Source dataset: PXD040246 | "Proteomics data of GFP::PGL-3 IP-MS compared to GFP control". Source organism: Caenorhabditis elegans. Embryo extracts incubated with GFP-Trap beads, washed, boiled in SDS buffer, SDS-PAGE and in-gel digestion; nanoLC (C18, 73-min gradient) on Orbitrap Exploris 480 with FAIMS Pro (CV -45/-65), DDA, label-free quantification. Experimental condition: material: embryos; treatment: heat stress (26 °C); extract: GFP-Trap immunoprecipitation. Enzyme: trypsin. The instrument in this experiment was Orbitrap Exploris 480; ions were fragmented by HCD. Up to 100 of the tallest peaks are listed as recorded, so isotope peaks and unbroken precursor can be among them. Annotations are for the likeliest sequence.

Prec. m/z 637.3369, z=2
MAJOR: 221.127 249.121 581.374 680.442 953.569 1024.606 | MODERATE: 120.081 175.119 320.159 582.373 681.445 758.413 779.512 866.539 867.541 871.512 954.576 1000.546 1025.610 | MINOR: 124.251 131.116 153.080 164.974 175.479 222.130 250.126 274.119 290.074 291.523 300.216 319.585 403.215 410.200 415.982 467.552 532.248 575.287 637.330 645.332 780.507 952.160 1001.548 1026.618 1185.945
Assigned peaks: y1 = 175.12, b2 = 274.12, y3 = 403.22, y4 = 532.25, parent++ = 637.33, y5 = 645.33, y6 = 758.41, y7 = 871.51, y8 = 1000.55, y8 iso1 = 1001.55
Peptide call: LC(cam)ELLIEPMR, probability 90%
PTMs: carbamidomethylation on C2
Elemental formula: C55H96N14O16S2
Calculated mass: 1272.6570 Da
From protein: Protein Phosphatase Four Regulatory subunit (ppfr-2, P91198)
Residues the ladder does not order: L1-C2, P8-M9